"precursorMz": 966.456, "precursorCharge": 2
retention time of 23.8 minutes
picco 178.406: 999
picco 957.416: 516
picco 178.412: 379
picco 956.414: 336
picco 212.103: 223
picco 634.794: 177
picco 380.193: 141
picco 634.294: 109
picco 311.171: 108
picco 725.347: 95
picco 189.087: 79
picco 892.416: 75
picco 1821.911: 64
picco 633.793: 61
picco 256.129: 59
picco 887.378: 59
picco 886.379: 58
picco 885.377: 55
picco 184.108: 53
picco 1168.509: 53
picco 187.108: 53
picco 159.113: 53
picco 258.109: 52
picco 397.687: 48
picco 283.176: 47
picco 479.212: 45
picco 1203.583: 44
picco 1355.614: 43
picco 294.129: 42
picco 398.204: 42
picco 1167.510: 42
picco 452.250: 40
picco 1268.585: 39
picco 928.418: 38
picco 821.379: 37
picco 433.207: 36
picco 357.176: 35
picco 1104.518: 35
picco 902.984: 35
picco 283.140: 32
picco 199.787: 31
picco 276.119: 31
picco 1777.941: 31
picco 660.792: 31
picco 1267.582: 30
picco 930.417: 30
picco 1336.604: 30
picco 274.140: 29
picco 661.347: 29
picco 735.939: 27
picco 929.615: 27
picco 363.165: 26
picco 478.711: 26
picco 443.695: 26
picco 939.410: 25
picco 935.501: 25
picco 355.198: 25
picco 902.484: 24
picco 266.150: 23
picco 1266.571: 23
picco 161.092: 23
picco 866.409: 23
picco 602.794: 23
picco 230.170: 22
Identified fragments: 294.129 y3 | 1336.604 y13 | 452.250 b1 | 725.347 b4 | 885.377 b5 | 956.414 b6 | 1167.510 b8 | 1266.571 b9 | 189.087 y2-H2O | 276.119 y3-H2O | 661.347 b4-CH4SO | 821.379 b5-CH4SO | 892.416 b6-CH4SO | 928.418 a6 | 886.379 b5 13C | 887.378 b5 13C2 | 1168.509 b8 13C | 1267.582 b9 13C | 1268.585 b9 13C2
Putative IDs:
#1 (+304.21)-M(+15.99)SGEC(+57.02)APNVSVSVSTS 0.90
Mods: a TMTpro tag on the N-terminus, oxidation on M1 and carbamidomethylation on C5 | Bond coverage: 8 of 15 | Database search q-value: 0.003 | Organism: Homo sapiens | Precursor neutral mass: 1930.897 Da | Order not shown by the fragments: S2-G3, P7-N8, S10-V13, S14-S16

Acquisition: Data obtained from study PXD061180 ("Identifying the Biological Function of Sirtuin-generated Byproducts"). Sample species: Homo sapiens. Enzymatic digestion was performed using trypsin. Acquisition: HCD on Orbitrap Fusion Lumos.